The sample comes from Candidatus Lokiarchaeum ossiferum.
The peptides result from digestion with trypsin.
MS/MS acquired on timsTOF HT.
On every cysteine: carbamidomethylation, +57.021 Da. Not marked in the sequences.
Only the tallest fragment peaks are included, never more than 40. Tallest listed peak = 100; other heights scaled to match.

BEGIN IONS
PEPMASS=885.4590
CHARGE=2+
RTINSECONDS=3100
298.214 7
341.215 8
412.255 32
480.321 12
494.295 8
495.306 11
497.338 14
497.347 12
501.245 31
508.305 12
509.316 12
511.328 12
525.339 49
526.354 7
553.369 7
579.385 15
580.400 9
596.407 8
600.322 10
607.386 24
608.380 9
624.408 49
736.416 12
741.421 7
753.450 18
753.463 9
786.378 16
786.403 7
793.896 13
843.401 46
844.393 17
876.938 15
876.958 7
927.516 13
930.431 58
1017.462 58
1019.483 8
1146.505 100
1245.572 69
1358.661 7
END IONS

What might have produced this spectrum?
ALLNLVESSGGEVYYR (confident)

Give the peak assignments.
- 298.214: b3
- 412.255: b4
- 497.347: a5
- 501.245: y3
- 525.339: b5
- 607.386: b6-NH3
- 624.408: b6
- 753.450: b7
- 786.378: y6
- 843.401: y7
- 876.938: parent-NH3++
- 927.516: b9
- 930.431: y8
- 1017.462: y9
- 1146.505: y10
- 1245.572: y11
- 1358.661: y12

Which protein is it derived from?
Glucose import ATP-binding protein GlcV (NEF87_000727, A0ABY6HNI6), residues 75 to 90.

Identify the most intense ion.
The ion at m/z 1146.505 is y10, corresponding to the last 10 residues (ESSGGEVYYR), charge 1+.

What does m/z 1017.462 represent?
Assignment for m/z 1017.462: y9, i.e. the last 9 residues (SSGGEVYYR), charge 1+.

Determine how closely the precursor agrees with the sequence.
Theory gives m/z 885.4571; the error is then +2.2 ppm.